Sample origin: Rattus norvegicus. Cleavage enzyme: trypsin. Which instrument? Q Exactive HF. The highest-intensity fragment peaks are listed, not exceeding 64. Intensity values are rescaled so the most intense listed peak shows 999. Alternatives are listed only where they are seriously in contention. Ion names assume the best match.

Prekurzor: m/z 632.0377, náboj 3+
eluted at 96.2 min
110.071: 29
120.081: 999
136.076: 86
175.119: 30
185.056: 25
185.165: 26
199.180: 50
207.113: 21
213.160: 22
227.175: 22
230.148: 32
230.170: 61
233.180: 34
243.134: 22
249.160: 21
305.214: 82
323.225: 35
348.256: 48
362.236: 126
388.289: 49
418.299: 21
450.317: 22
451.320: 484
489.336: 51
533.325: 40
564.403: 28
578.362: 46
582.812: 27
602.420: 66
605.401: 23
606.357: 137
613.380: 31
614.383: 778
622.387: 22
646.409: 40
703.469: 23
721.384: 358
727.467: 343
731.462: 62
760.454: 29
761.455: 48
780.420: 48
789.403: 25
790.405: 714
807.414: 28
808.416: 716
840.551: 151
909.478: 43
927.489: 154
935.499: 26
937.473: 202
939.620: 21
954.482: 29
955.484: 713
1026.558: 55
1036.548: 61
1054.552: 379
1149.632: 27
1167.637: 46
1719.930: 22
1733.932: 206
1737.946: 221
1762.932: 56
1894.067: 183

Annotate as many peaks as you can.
[(451.320, "y1 +K(tmtpro)"), (614.383, "y2 +Y"), (727.467, "y3 +L"), (840.551, "y4 +I"), (939.620, "y5 +V"), (362.236, "b1 +(tmtpro)-G"), (606.357, "b3 +PF"), (721.384, "b4 +D"), (808.416, "b5 +S"), (955.484, "b6 +F"), (1054.552, "b7 +V"), (1167.637, "b8 +I"), (790.405, "b5-H2O"), (937.473, "b6-H2O"), (1036.548, "b7-H2O"), (1149.632, "b8-H2O"), (578.362, "a3"), (780.420, "a5"), (927.489, "a6"), (1026.558, "a7"), (185.165, "internal VI-CO"), (199.180, "internal IL-CO"), (213.160, "internal VI"), (227.175, "internal IL"), (120.081, "F immonium"), (136.076, "Y immonium"), (305.214, "cleaved tag")]

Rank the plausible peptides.
(tmtpro)-GPFDSFVILYK(tmtpro)
How sure: 99%

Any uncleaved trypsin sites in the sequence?
There are none.

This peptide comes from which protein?
Tenascin XB (Tnxb, A0A8I6AJ44), residues 1510 to 1520 (shared; other genes: 2).